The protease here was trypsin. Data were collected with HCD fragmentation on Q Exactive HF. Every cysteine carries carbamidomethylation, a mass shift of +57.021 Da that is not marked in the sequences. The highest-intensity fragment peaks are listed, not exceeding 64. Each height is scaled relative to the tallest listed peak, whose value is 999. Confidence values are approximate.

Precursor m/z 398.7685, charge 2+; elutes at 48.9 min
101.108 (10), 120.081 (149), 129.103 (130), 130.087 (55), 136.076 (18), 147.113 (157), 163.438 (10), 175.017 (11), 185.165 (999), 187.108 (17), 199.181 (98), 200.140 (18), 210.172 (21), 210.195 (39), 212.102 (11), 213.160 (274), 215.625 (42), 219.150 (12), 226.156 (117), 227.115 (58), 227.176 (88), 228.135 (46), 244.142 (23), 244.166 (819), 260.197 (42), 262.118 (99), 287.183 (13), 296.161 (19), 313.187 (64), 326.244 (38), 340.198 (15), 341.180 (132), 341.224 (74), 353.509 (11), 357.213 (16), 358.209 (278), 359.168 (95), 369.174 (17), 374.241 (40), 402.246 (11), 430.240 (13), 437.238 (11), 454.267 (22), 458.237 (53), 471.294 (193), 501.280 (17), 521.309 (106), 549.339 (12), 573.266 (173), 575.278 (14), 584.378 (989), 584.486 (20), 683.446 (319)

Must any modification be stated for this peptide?
Nope.

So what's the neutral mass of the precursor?
Take the m/z, subtract 1.00728, multiply what remains by 2, and you get 795.522 Da.

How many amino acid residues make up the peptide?
It contains 7 residues.

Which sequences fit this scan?
IVLLNPK
Est. probability: 98%
Competing matches: none

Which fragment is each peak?
y1+ (147.113) | y2+ (244.166) | y3+ (358.209) | y4+ (471.294) | y5+ (584.378) | y6+ (683.446) | b2+ (213.160) | b3+ (326.244) | y1-H2O+ (129.103) | y1-NH3+ (130.087) | y2-H2O+ (226.156) | y3-H2O+ (340.198) | y3-NH3+ (341.180) | y4-NH3+ (454.267) | a2+ (185.165) | internal LL-CO (199.181) | internal LN-CO (200.140) | internal NP (212.102) | internal LL (227.176) | internal LN (228.135) | immonium K (101.108)
Probably mixed in: SRDVDVFNLK/3 at m/z 398.22, with b2+ (244.142) | y2+ (260.197) | b3+ (359.168) | y3+ (374.241) | b4+ (458.237) | y4+ (521.309) | b5+ (573.266)